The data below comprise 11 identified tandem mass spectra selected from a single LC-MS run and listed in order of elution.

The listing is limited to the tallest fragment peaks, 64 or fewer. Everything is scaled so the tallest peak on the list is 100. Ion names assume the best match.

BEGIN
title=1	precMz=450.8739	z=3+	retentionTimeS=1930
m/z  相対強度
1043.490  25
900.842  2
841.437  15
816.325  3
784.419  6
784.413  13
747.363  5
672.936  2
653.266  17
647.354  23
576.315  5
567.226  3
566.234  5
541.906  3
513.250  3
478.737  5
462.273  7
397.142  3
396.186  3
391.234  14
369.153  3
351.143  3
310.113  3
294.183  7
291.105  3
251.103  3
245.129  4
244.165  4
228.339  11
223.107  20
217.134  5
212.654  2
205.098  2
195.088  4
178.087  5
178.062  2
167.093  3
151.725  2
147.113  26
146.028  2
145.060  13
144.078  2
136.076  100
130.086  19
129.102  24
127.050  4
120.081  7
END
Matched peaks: 147.113 [y1], 294.183 [y2], 391.234 [y3], 462.273 [y4], 576.315 [y5], 647.354 [y6], 784.413 [y7], 841.437 [y8], 478.737 [y9^2], 1043.490 [y10], 145.060 [b2], 129.102 [y1-18], 130.086 [y1-17], 513.250 [y10-18^2], 127.050 [b2-18], 167.093 [internal-GH-28], 195.088 [internal-GH], 217.134 [internal-PF-28], 223.107 [internal-SY-28], 245.129 [internal-PF], 251.103 [internal-SY], 310.113 [internal-DGH], 120.081 [imm. F], 136.076 [imm. Y]
Candidates:
1. GSYSDGHANAPFK (confidence 0.99)
Chemical formula: C59H83N17O20; Intensity explained: 79%; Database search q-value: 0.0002; Protein: Tfp pilus assembly protein PilX (NCTC10529_01296, A0AAX2J3V8); Location: 93-105; Precursor neutral mass: 1349.600 Da

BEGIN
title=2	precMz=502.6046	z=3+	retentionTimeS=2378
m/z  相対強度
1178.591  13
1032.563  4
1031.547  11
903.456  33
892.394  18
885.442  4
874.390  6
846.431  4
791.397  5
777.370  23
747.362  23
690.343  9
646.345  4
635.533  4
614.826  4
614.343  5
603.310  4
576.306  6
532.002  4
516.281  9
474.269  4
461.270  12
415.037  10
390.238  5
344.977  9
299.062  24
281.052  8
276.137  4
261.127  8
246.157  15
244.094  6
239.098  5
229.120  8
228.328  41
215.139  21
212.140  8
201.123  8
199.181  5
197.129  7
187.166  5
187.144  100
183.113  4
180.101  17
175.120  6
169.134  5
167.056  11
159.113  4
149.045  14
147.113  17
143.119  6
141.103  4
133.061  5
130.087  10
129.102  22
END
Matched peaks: 147.113 [y1], 390.238 [y4], 461.270 [y5], 576.306 [y6], 690.343 [y7], 747.362 [y8], 846.431 [y9], 903.456 [y10], 1031.547 [y11], 516.281 [y11^2], 1178.591 [y12], 646.345 [y13^2], 215.139 [b2], 129.102 [y1-18], 130.087 [y1-17], 885.442 [y10-18], 614.343 [y13-64^2], 197.129 [b2-18], 187.144 [a2], 244.094 [internal-DAG], 261.127 [internal-IM(+15.99)], 276.137 [internal-M(+15.99)K]
Candidates:
1. TLIM(+15.99)KGVGNDAGSVK (confidence 0.99)
Chemical formula: C63H112N18O22S; Intensity explained: 53%; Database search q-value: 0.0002; Protein: PilA1 (pilA1, B6SE73); Location: 115-129; Precursor neutral mass: 1504.792 Da

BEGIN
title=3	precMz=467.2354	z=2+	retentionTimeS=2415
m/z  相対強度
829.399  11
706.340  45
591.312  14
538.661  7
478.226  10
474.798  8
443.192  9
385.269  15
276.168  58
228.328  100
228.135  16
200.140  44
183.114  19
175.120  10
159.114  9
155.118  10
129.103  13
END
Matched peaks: 175.120 [y1], 276.168 [y2], 478.226 [y4], 591.312 [y5], 706.340 [y6], 228.135 [b2], 200.140 [a2]
Candidates:
1. NLDISDTR (confidence 0.99)
Chemical formula: C37H64N12O16; Intensity explained: 50%; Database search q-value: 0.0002; Protein: Argininosuccinate synthase (argG, A0AAX2J218); Location: 412-419; Precursor neutral mass: 932.456 Da

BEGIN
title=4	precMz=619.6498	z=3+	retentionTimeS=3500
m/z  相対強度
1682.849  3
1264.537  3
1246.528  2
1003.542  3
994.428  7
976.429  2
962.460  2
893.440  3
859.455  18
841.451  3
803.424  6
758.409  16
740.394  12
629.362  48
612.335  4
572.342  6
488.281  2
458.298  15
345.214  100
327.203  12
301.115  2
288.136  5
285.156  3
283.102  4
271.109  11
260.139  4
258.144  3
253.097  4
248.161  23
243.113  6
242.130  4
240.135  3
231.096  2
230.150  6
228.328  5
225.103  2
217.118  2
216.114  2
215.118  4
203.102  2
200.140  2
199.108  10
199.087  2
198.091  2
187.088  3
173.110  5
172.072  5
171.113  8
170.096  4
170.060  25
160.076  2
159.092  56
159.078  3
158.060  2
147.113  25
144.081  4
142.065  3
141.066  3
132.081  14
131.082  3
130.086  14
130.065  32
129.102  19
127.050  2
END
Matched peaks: 147.113 [y1], 131.082 [y2^2], 488.281 [y4], 803.424 [y7], 1003.542 [y9], 159.078 [b2], 129.102 [y1-18], 130.086 [y1-17], 141.066 [b2-18]
Candidates:
1. GTQTDTHLTVSDINLNK (confidence 0.90)
Chemical formula: C77H129N23O30; Intensity explained: 13%; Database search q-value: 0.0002; Protein: Lipoprotein GNA1870 C terminal like (NCTC10529_00687, A0AAX2J235); Location: 115-131; Precursor neutral mass: 1855.928 Da

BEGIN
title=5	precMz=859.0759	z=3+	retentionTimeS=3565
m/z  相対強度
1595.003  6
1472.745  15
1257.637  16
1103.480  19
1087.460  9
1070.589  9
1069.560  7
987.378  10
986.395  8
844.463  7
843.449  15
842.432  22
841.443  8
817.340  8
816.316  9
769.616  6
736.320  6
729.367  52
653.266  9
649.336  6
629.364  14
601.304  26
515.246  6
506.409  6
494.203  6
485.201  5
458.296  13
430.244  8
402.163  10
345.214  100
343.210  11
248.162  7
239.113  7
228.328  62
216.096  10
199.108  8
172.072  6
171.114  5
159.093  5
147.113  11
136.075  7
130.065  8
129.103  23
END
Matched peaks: 343.210 [y3], 430.244 [y4], 601.304 [y6], 729.367 [y7], 842.432 [y8], 1069.560 [y10], 1257.637 [y12], 1472.745 [y14], 239.113 [b2], 653.266 [b6], 816.316 [b7], 1103.480 [b10], 986.395 [b9-18], 987.378 [b9-17], 494.203 [b9-17^2], 136.075 [imm. Y]
Candidates:
1. HTDNQGYTSVSQSTNLLQGNSPAR (confidence 0.90)
Chemical formula: C105H167N35O41; Intensity explained: 38%; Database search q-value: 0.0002; Protein: Transferrin-binding protein 2 (tbpB_2, A0AAX2J797); Location: 197-220; Precursor neutral mass: 2574.206 Da

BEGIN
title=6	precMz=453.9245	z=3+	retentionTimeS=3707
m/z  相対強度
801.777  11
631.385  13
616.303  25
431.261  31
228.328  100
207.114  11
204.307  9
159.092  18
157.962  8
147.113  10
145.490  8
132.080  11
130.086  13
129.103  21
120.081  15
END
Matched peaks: 147.113 [y1], 431.261 [y5], 631.385 [y7], 616.303 [b6], 129.103 [y1-18], 130.086 [y1-17], 207.114 [b4-17^2]
Candidates:
1. SRVSEGLSLAGGVK (confidence 0.90)
Chemical formula: C57H102N18O20; Intensity explained: 41%; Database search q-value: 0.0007; Protein: PilA1 (pilA1, D4P8A2); Location: 38-51; Precursor neutral mass: 1358.752 Da

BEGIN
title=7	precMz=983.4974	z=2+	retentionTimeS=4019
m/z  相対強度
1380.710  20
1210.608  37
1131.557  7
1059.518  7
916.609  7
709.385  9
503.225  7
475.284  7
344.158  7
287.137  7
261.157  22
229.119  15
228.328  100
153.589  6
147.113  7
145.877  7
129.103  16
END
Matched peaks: 147.113 [y1], 261.157 [y3], 475.284 [y5], 709.385 [y7], 1210.608 [y12], 1380.710 [y14], 229.119 [b2], 129.103 [y1-18], 287.137 [internal-TGQ], 344.158 [internal-TGQG]
Candidates:
1. VEATGQGIGNTTQSFTIGGK (confidence 0.90)
Chemical formula: C83H136N24O31; Intensity explained: 51%; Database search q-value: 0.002; Protein: Outer membrane protein beta-barrel domain-containing protein (NCTC10529_01693, A0AAX2J7N4); Location: 108-127; Precursor neutral mass: 1964.980 Da

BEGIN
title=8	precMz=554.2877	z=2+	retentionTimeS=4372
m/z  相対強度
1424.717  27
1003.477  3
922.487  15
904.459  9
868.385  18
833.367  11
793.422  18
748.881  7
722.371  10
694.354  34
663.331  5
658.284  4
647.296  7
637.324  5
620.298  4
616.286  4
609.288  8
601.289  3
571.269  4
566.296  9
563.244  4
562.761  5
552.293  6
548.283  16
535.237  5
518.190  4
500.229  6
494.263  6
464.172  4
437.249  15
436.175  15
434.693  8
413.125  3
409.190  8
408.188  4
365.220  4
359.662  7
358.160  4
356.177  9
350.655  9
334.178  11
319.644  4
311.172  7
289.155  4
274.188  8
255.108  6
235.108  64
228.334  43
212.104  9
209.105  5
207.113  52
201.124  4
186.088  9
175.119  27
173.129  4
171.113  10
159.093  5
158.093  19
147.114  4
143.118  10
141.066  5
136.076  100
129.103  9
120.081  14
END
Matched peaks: 147.114 [y1], 365.220 [y3], 494.263 [y4], 609.288 [y5], 722.371 [y6], 922.487 [y8], 186.088 [b2], 129.103 [y1-18], 201.124 [y2-17], 255.108 [b3-18], 158.093 [a2], 120.081 [imm. F]
Candidates:
1. NASLIDEFAK (confidence 0.90)
Chemical formula: C49H78N12O17; Intensity explained: 14%; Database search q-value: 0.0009; Precursor neutral mass: 1106.561 Da

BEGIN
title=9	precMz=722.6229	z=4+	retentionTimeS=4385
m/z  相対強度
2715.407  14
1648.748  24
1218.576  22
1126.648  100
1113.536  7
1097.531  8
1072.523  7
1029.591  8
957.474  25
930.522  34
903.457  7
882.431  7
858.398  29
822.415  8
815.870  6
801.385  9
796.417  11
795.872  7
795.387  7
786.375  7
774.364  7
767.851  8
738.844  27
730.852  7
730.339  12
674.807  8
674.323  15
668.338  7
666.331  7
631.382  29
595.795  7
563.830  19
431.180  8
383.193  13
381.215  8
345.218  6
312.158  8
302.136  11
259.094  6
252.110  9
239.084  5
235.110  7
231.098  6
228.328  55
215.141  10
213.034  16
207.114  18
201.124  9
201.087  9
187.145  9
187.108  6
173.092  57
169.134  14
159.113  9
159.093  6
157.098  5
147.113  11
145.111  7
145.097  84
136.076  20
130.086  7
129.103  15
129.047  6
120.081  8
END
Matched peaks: 147.113 [y1], 631.382 [y6], 930.522 [y9], 1029.591 [y10], 1126.648 [y11], 563.830 [y11^2], 2715.407 [y25], 173.092 [b2], 302.136 [b3], 431.180 [b4], 767.851 [b14^2], 1648.748 [b15], 1072.523 [b20^2], 129.103 [y1-18], 130.086 [y1-17], 201.124 [y2-17], 815.870 [b15-18^2], 145.097 [a2], 187.145 [internal-IT-28], 201.087 [internal-AE], 215.141 [internal-IT], 231.098 [internal-EE-28], 252.110 [internal-HN], 259.094 [internal-EE], 312.158 [internal-PVD], 383.193 [internal-PVDA], 120.081 [imm. F]
Candidates:
1. TAEEFQQGHLQGAHNIPVDAITAQIAK (confidence 0.90)
Chemical formula: C126H199N37O41; Intensity explained: 55%; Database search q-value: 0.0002; Protein: Thiosulfate sulfurtransferase PspE (pspE, A0AAX2J6Q2); Location: 46-72; Precursor neutral mass: 2886.462 Da

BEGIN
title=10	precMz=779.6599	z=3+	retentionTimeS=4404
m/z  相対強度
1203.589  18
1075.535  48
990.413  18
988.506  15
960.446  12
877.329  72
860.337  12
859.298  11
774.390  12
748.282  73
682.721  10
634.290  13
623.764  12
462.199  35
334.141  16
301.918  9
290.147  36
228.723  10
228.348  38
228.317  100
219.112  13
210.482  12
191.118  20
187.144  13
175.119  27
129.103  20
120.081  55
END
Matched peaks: 175.119 [y1], 290.147 [y2], 462.199 [y4], 748.282 [y7], 877.329 [y8], 990.413 [y9], 219.112 [b2], 334.141 [b3], 623.764 [b12^2], 191.118 [a2], 120.081 [imm. F]
Candidates:
1. FADIFHGGDGNDTLEGNDGDDR (confidence 0.90)
Chemical formula: C96H137N29O40; Intensity explained: 52%; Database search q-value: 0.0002; Precursor neutral mass: 2335.958 Da

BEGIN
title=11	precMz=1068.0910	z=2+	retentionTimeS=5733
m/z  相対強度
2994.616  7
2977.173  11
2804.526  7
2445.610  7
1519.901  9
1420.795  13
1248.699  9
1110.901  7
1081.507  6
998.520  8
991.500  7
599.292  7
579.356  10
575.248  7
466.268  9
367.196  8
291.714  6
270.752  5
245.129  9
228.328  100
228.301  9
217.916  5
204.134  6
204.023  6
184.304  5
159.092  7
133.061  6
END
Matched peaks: 204.134 [y2], 367.196 [y3], 466.268 [y4], 579.356 [y5], 1248.699 [y11], 1420.795 [y13], 1519.901 [y14], 245.129 [b2], 599.292 [b6-17]
Candidates:
1. FPVSNAVTAQSDLLLLVYGK (confidence 0.90)
Chemical formula: C99H159N23O29; Intensity explained: 27%; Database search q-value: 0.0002; Protein: Tfp pilus assembly protein PilW (NCTC10529_01295, A0AAX2J5G7); Location: 124-143; Precursor neutral mass: 2134.167 Da

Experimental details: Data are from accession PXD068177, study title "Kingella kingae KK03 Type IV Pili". The sample was obtained from Kingella kingae PYKK081. Proteomic identification of proteins in purified type IV pili from wild-type Kingella kingae strain KK03, used to find the minor pilins that make up the pilus. A single pilus preparation was analysed; the rest of the study used genetics, adherence, motility and transformation assays. Cleaved with trypsin. For these measurements the instrument was Orbitrap Exploris 480.